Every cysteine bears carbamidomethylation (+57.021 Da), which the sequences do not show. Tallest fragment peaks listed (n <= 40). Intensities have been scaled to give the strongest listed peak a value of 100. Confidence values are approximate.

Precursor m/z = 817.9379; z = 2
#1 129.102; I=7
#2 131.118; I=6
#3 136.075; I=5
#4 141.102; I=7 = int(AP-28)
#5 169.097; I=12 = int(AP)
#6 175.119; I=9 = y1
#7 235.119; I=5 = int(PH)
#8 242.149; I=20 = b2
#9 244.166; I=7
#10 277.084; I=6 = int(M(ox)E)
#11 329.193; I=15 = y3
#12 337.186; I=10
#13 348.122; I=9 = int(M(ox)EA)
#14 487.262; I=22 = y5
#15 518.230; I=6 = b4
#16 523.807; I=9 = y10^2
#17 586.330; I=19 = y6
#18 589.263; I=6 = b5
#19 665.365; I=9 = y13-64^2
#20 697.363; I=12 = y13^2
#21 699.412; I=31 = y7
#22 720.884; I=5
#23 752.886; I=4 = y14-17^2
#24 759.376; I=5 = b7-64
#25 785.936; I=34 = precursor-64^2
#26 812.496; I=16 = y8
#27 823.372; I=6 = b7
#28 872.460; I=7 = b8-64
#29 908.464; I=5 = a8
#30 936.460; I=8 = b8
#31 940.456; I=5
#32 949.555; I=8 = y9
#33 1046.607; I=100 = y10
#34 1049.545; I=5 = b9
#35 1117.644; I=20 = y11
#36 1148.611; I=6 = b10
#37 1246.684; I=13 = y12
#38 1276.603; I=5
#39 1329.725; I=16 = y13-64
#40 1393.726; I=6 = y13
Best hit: LQM(ox)EAPHIIVGTPGR - almost certain
Modifications: oxidation on M3
Precursor error: +0.1 ppm
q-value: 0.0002
Source protein: Eukaryotic initiation factor 4A-I (EIF4A1, P60842)
Protein's organism: Homo sapiens
Precursor neutral mass: 1633.861 Da
Order not fixed by the main ion series: L1-Q2, G11-T12, P13-G14

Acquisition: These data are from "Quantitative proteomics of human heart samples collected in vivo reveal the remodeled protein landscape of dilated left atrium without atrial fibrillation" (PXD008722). Sample from Homo sapiens. The sample: material: right atrium biopsy; clinical group: mitral valve regurgitation; fraction: 3. Enzyme used for proteolysis: trypsin. These are HCD spectra acquired on Q Exactive.